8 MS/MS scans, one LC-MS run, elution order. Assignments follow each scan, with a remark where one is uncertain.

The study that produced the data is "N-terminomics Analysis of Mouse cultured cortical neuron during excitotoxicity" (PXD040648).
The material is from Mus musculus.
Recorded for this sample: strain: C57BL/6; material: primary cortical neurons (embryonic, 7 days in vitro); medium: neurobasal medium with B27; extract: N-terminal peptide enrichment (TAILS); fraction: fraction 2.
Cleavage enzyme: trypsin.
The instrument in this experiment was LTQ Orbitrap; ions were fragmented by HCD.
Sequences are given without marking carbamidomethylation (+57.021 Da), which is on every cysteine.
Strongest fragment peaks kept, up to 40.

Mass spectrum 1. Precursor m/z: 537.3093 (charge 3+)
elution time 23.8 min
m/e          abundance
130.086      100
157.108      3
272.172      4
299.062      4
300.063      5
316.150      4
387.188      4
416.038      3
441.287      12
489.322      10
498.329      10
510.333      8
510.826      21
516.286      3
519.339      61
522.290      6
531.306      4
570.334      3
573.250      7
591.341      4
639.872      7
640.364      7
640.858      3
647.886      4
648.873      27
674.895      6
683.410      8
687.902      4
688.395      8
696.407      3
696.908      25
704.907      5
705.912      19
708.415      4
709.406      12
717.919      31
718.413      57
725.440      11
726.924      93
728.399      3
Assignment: (+28.03)-ESAAADK(+28.03)RPTVRPR - probable, 90%
Mods: dimethylation on the N-terminus and dimethylation on K7; Bond coverage: 7 of 13; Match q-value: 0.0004
Peak labels: {"y(2) +PR": 272.172, "y(6)": 725.440, "y(8)++ +K(+28.03)R": 519.339, "y(11)++ +AAD": 647.886, "y(12)++ +A": 683.410, "y(13)++ +S": 726.924, "b(3) +(+28.03)-ESA": 316.150, "b(4) +A": 387.188, "b(6) +AD": 573.250, "y(1)-H2O": 157.108, "y(6)-NH3": 708.415, "y(8)-H2O++": 510.333, "y(8)-NH3++": 510.826, "y(12)-NH3++": 674.895, "y(13)-H2O++": 717.919, "b(13)-H2O++": 709.406, "a(1)": 130.086, "prec-H2O+++": 531.306}

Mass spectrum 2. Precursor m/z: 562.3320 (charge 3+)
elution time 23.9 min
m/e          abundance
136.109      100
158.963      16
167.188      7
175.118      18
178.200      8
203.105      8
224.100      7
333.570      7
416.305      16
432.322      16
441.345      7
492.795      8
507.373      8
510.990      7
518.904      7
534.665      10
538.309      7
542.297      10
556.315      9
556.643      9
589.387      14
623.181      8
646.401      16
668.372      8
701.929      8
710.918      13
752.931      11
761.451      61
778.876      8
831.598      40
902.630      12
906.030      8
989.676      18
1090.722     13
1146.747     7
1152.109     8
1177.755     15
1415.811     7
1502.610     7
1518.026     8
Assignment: (+32.06)-MTENSTSAPAAK(+32.06)PK(+32.06)R - probable, 90%
Mods: a deuterated dimethyl label on the N-terminus, a deuterated dimethyl label on K12 and a deuterated dimethyl label on K14; Bond coverage: 10 of 14; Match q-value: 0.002
Peak labels: {"y(1) +R": 175.118, "y(3) +PK(+32.06)": 432.322, "y(7)": 831.598, "y(7)++": 416.305, "y(8) +A": 902.630, "y(9) +S": 989.676, "y(10) +T": 1090.722, "y(11) +S": 1177.755, "y(11)++": 589.387, "y(12)++ +N": 646.401, "y(13)++ +E": 710.918, "y(14)++ +T": 761.451, "y(13)-H2O++": 701.929, "y(14)-NH3++": 752.931, "a(1)": 136.109}

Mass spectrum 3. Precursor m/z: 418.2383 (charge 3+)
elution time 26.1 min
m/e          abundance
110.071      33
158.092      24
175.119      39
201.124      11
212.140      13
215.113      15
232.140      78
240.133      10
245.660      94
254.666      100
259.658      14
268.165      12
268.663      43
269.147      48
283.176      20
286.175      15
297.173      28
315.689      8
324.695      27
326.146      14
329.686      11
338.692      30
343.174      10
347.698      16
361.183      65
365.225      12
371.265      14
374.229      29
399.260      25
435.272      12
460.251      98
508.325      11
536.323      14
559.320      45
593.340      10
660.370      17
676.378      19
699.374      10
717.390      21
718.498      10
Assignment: EK(+28.03)LHGTVVEGR - probable, 90%
Mods: dimethylation on K2; Bond coverage: 9 of 10; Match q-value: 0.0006
Peak labels: {"y(1) +R": 175.119, "y(2) +G": 232.140, "y(3) +E": 361.183, "y(4) +V": 460.251, "y(5) +V": 559.320, "y(6) +T": 660.370, "y(7) +G": 717.390, "b(2) +EK(+28.03)": 286.175, "b(3) +L": 399.260, "b(4) +H": 536.323, "b(4)++": 268.663, "b(5) +G": 593.340, "b(5)++": 297.173, "b(6)++ +T": 347.698, "y(1)-NH3": 158.092, "y(2)-NH3": 215.113, "y(3)-H2O": 343.174, "y(7)-H2O": 699.374, "b(2)-H2O": 268.165, "b(2)-NH3": 269.147, "b(4)-H2O++": 259.658, "b(6)-H2O": 676.378, "b(6)-H2O++": 338.692, "a(3)": 371.265, "a(4)": 508.325, "int. TV": 201.124, "imm H": 110.071}

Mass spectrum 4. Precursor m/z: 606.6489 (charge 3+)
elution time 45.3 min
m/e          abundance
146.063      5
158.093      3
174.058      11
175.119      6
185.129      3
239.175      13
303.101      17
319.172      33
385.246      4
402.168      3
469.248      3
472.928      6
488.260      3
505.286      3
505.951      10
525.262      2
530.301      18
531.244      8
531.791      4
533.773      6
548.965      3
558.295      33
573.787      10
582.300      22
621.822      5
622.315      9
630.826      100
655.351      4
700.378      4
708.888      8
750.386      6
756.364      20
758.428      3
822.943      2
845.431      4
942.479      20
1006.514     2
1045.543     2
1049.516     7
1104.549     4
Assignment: none found

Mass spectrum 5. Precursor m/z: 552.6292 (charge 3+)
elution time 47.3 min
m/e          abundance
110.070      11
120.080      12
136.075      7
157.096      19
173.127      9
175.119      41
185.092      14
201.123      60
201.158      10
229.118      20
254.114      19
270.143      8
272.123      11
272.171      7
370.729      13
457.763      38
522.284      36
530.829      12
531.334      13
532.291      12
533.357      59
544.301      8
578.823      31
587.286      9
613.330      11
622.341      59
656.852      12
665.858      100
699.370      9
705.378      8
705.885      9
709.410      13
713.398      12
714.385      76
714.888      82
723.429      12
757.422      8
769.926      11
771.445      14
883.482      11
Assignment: VEPSSLESSPGLGR(+28.03)GR - likely, 75%; VEPSSLESSPGLGRGR(+28.03) - unlikely, 5%; none of these - unlikely, 20%
The doubt is over which residue is modified.
Peak labels for the first candidate: {"y(1) +R": 175.119, "y(7)++": 370.729, "y(9)++ +SS": 457.763, "y(10)++ +E": 522.284, "y(11)++ +L": 578.823, "y(12)++ +S": 622.341, "y(13)++ +S": 665.858, "y(14)++ +P": 714.385, "b(2) +VE": 229.118, "y(7)-NH3": 723.429, "y(13)-H2O++": 656.852, "y(14)-H2O++": 705.378, "a(2)": 201.123, "int. PS-CO": 157.096, "int. PS": 185.092, "int. PSS-H2O": 254.114, "int. PSS": 272.123, "y(14)-H2O++ isotope": 705.885, "y(14)++ isotope": 714.888}

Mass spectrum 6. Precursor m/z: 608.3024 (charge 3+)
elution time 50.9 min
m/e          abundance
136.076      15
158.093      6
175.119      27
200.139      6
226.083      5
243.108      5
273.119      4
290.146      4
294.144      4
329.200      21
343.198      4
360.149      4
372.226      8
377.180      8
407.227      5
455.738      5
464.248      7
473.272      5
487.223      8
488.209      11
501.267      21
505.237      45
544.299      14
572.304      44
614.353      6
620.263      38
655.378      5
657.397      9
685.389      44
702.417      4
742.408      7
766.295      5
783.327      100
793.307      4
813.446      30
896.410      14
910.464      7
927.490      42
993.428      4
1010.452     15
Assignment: ASGK(+28.03)EALQNIYDQSDR - probable, 85%; none of these - unlikely, 15%
Mods: dimethylation on K4; Bond coverage: 12 of 15; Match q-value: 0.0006
Peak labels: {"y(1) +R": 175.119, "y(2) +D": 290.146, "y(3) +S": 377.180, "y(4) +Q": 505.237, "y(5) +D": 620.263, "y(6) +Y": 783.327, "y(7) +I": 896.410, "y(8) +N": 1010.452, "b(4)": 372.226, "b(5) +E": 501.267, "b(6) +A": 572.304, "b(7) +L": 685.389, "b(7)++": 343.198, "b(8) +Q": 813.446, "b(8)++": 407.227, "b(9) +N": 927.490, "b(9)++": 464.248, "y(1)-NH3": 158.093, "y(2)-NH3": 273.119, "y(3)-NH3": 360.149, "y(4)-H2O": 487.223, "y(4)-NH3": 488.209, "y(6)-NH3": 766.295, "y(8)-NH3": 993.428, "b(9)-NH3": 910.464, "b(9)-NH3++": 455.738, "a(5)": 473.272, "a(7)": 657.397, "int. QN": 243.108, "imm Y": 136.076}

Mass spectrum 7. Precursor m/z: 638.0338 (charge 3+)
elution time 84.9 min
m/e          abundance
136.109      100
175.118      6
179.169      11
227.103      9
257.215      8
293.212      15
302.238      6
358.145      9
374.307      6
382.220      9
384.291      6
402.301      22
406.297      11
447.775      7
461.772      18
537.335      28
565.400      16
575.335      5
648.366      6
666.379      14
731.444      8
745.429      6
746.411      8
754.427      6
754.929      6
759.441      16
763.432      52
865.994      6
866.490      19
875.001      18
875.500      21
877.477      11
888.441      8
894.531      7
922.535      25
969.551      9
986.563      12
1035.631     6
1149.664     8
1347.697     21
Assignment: (+32.06)-MQLK(+32.06)PMEINPEMLNK(+32.06) - probable, 90%
Mods: a deuterated dimethyl label on the N-terminus, a deuterated dimethyl label on K4 and a deuterated dimethyl label on K15; Bond coverage: 11 of 14; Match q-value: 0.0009
Peak labels: {"y(1) +K(+32.06)": 179.169, "y(2) +N": 293.212, "y(3) +L": 406.297, "y(4) +M": 537.335, "y(5) +E": 666.379, "y(6) +P": 763.432, "y(6)++": 382.220, "y(7) +N": 877.477, "y(11)": 1347.697, "y(12)++ +K(+32.06)": 754.427, "y(14)++ +QL": 875.001, "b(4)": 565.400, "b(7) +PME": 922.535, "b(7)++": 461.772, "b(9) +IN": 1149.664, "b(9)++": 575.335, "y(5)-H2O": 648.366, "y(6)-H2O": 745.429, "y(6)-NH3": 746.411, "y(14)-H2O++": 865.994, "y(14)-NH3++": 866.490, "a(1)": 136.109, "int. PE": 227.103, "int. PME": 358.145, "int. QLK(+32.06)": 402.301, "y(12)++ isotope": 754.929, "y(14)++ isotope": 875.500}

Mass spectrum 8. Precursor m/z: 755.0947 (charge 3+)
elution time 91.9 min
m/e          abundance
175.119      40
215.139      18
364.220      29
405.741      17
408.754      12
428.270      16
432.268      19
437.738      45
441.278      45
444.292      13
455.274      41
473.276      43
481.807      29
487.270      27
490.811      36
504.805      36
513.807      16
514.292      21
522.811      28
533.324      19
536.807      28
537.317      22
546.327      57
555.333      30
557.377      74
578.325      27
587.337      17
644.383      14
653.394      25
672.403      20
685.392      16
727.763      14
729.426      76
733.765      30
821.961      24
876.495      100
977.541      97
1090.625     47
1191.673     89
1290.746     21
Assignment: EIK(+28.03)DGK(+28.03)M(+15.99)VVTLTFGDIVAVR - probable, 85%; none of these - unlikely, 15%
Mods: dimethylation on K3, dimethylation on K6 and oxidation on M7; Bond coverage: 13 of 19; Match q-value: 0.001
Peak labels: {"y(1) +R": 175.119, "y(4) +VAV": 444.292, "y(5) +I": 557.377, "y(6) +D": 672.403, "y(7) +G": 729.426, "y(8) +F": 876.495, "y(9) +T": 977.541, "y(10) +L": 1090.625, "y(11) +T": 1191.673, "y(12) +V": 1290.746, "b(4)": 514.292, "b(6)++ +GK(+28.03)": 364.220, "b(7)++ +M(+15.99)": 437.738, "b(8)++ +V": 487.270, "b(9)++ +V": 536.807, "b(10)-H2O++": 578.325, "b(12)-H2O++": 685.392, "a(2)": 215.139, "prec-CH4SO+++": 733.765}